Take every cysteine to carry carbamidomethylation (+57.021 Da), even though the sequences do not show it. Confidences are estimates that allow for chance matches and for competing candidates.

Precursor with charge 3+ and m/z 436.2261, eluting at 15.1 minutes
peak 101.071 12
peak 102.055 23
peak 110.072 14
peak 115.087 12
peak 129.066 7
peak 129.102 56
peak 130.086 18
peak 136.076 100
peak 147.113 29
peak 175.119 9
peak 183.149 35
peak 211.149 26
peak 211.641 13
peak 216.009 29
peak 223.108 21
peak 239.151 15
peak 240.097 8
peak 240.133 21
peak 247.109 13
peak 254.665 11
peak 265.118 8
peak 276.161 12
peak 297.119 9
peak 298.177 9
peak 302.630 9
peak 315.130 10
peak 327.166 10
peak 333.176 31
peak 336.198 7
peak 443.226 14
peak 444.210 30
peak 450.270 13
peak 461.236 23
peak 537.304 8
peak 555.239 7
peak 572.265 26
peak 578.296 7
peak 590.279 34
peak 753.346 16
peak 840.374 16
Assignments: 147.113 (y_1 +K); 333.176 (y_3 +GE); 461.236 (y_4 +Q); 590.279 (y_5 +E); 753.346 (y_6 +Y); 840.374 (y_7 +S); 129.102 (y_1-H2O); 130.086 (y_1-NH3); 443.226 (y_4-H2O); 444.210 (y_4-NH3); 572.265 (y_5-H2O); 239.151 (b_2-H2O); 240.133 (b_2-NH3); 450.270 (b_4-NH3); 537.304 (b_5-NH3); 101.071 (a_1); 297.119 (internal-EQG-H2O); 298.177 (internal-PIS); 315.130 (internal-EQG); 102.055 (imm(E)); 136.076 (imm(Y))
Possible sequences: {"QKPISYEQGEK": "99%"}
Calculated monoisotopic mass: 1305.6565 Da
Mass error: -0.0 ppm
Share of listed intensity explained: 67%
Cleavages seen: 6 of 10
Protein match: Ras gtpase (EmuJ_000809400, A0A068YE84)
Species: Echinococcus multilocularis
Residues the ladder does not order: Q1-I4, G9-E10

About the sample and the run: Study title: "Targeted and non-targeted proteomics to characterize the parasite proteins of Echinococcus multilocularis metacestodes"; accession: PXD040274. Sample source (organism): Echinococcus multilocularis. The sample: material: metacestode vesicle tissue; method: nanoLC C18, Q Exactive, data-dependent label-free. The digesting enzyme was trypsin. The spectra were recorded with HCD fragmentation.